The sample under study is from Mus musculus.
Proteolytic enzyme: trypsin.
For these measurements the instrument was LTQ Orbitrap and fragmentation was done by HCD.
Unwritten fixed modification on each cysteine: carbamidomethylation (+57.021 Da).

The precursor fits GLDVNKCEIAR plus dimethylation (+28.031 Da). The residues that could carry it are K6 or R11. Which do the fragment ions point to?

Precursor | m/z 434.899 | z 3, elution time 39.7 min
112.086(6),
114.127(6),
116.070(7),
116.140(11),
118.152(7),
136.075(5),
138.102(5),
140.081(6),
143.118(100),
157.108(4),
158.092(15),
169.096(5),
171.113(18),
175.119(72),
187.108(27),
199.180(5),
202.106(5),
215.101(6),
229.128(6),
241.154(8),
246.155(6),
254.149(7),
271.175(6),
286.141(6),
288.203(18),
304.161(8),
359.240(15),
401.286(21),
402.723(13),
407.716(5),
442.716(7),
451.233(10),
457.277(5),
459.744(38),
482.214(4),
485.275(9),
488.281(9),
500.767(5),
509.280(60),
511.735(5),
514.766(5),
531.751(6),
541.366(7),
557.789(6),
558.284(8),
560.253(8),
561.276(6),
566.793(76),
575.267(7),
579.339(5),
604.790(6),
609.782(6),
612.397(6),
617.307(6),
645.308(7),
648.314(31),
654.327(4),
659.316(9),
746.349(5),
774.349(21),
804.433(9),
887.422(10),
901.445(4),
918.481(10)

The ion evidence from y1 at 175.119, y3 at 359.240 and y5 at 648.314 matches a modified K6 and not a modification on R11. K6 bears the modification, and the peptide is GLDVNK(+28.03)CEIAR.

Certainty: 90%
Ions assigned: 112.086 is imm R-NH3, 143.118 is a2, 157.108 is y1-H2O, 158.092 is y1-NH3, 171.113 is b2, 175.119 is y1, 187.108 is int. DV-CO, 215.101 is int. DV, 229.128 is y2-NH3, 246.155 is y2, 271.175 is int. NK(+28.03), 286.141 is b3, 359.240 is y3, 402.723 is y6²⁺, 451.233 is y7-NH3²⁺, 459.744 is y7²⁺, 485.275 is int. DVNK(+28.03), 488.281 is y4, 500.767 is y8-NH3²⁺, 509.280 is y8²⁺, 557.789 is y9-H2O²⁺, 558.284 is y9-NH3²⁺, 560.253 is int. NK(+28.03)CE, 566.793 is y9²⁺, 648.314 is y5, 804.433 is y6, 918.481 is y7